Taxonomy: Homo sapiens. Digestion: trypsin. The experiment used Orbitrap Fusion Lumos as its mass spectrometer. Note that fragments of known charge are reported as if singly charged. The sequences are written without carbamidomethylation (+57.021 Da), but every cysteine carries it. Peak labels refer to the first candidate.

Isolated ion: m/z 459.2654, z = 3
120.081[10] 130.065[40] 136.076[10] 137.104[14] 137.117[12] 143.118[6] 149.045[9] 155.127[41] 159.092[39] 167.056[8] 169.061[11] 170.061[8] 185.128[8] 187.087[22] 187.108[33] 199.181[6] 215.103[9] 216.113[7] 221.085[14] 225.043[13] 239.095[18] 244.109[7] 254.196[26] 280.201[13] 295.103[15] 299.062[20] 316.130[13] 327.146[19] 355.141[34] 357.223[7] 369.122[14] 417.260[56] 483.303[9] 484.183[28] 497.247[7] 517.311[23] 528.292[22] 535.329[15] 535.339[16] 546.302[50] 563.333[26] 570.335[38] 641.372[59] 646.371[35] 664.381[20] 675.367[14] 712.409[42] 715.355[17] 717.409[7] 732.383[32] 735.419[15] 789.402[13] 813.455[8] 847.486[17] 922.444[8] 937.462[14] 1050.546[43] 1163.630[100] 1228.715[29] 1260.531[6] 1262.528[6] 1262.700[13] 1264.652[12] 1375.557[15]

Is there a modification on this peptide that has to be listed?
Yes, as follows: a heavy SILAC label on R1 and a heavy SILAC label on K12.

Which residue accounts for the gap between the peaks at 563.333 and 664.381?
The residue matching the gap of 101.048 is threonine (T), residue mass 101.048.

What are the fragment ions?
155.127 y(1); 483.303 y(4); 570.335 y(5); 641.372 y(6); 712.409 y(7); 813.455 y(8); 280.201 b(2); 563.333 b(4); 664.381 b(5); 735.419 b(6); 137.117 y(1)-18; 546.302 b(4)-17; 646.371 b(5)-18; 717.409 b(6)-18; 535.339 a(4); 159.092 imm W

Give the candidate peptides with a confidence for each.
R[Label:13C(6)15N(4)]IPWTAASSQLK[Label:13C(6)15N(2)]
Confidence in the match: 99%

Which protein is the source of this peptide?
SRA stem-loop-interacting RNA-binding protein, mitochondrial (SLIRP, Q9GZT3), residues 25 to 36.